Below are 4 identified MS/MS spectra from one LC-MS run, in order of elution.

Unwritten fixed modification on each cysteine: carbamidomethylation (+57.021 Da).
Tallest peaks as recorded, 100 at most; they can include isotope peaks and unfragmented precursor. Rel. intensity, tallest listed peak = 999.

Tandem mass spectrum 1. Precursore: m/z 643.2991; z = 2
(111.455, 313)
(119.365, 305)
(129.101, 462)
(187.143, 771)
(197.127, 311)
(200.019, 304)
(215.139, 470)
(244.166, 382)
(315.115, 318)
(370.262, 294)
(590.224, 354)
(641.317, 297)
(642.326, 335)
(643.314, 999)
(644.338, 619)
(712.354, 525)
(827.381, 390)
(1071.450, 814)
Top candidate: ITDEDAYTTTR
Certainty: strong
Other possibilities: none
Assigned peaks:
1071.450,y9
187.143,a2
712.354,y6
215.139,b2
827.381,y7
197.127,b2-H2O
641.317,y5

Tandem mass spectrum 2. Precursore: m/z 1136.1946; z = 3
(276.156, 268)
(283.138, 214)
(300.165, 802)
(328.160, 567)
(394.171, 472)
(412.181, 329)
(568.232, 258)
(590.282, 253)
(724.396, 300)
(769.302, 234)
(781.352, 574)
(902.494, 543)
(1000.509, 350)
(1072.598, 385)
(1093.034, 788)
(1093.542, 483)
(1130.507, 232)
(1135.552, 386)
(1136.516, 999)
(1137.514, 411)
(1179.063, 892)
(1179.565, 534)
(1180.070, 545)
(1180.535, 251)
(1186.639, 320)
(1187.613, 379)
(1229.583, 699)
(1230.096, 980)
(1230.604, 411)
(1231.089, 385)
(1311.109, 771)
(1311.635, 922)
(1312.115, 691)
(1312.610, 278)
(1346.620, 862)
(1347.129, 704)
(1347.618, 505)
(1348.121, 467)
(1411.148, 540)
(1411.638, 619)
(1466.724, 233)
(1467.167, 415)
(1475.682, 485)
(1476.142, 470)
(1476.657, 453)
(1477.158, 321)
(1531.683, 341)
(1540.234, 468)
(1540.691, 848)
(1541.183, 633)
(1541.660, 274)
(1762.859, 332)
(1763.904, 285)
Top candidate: GGNVEEEAYTGDGEHVNSDFLNGLGKQEAIEK
Certainty: strong
Other possibilities: none
Assigned peaks:
1179.063,y22^2
1346.620,y25^2
300.165,a4
1093.034,y20^2
1311.109,y24^2
1347.129,y25^2 13C
1229.583,y23^2
1411.638,y26^2 13C
328.160,b4
1180.070,y22^2 13C2
902.494,y8
1411.148,y26^2
1179.565,y22^2 13C
1475.682,y27^2
1093.542,y20^2 13C
1540.234,y28^2
1467.167,y27-NH3^2
1072.598,y10
1531.683,y28-NH3^2
1762.859,y16
1186.639,y11
276.156,y2
568.232,b6-H2O
769.302,b8-NH3
1130.507,prec-NH3^3

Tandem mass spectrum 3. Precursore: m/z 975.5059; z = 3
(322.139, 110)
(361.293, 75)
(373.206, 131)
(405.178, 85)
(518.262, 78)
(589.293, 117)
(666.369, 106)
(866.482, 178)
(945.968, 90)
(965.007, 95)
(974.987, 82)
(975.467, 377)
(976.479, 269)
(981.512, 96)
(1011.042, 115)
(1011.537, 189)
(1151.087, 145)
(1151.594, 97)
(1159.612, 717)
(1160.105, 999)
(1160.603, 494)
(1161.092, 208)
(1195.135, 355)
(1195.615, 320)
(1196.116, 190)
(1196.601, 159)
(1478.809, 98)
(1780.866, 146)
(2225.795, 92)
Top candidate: IATSYAPAEIQGEDGTIILDTVHRPEK
Certainty: strong
Other possibilities: none
Assigned peaks:
1160.105,y21^2 13C
1159.612,y21^2
1160.603,y21^2 13C2
1195.135,y22^2
1011.537,y18^2 13C
866.482,y7
1151.087,y21-NH3^2
373.206,b4
589.293,b6-H2O
1011.042,y18^2
322.139,int. SYA
666.369,y5
1478.809,y13
1151.594,y21-NH3^2 13C
981.512,y8
945.968,y17-NH3^2
518.262,b5-H2O

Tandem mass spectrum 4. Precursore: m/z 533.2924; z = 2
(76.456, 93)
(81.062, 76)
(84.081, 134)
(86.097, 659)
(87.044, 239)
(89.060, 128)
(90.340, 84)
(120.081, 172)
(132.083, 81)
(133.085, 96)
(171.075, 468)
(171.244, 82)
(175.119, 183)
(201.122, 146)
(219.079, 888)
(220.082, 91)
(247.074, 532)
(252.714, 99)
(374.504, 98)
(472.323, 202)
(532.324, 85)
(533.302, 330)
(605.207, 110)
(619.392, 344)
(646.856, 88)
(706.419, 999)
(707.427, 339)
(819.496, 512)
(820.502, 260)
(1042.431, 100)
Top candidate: DM[+15.9949]LAFLLAR
Certainty: strong
Other possibilities: none
Assigned peaks:
86.097,imm(L/I)
619.392,y5
472.323,y4
175.119,y1
120.081,imm(F)

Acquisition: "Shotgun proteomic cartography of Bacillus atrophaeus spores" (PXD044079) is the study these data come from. Sample species: Bacillus atrophaeus ATCC 9372. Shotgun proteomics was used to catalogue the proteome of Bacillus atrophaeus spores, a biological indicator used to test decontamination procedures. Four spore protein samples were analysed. Recorded for this sample: strain: ATCC 9372; material: spores; extract: SDS-PAGE single band, trypsin digest. Digestion protease: trypsin. Measured on Q Exactive HF.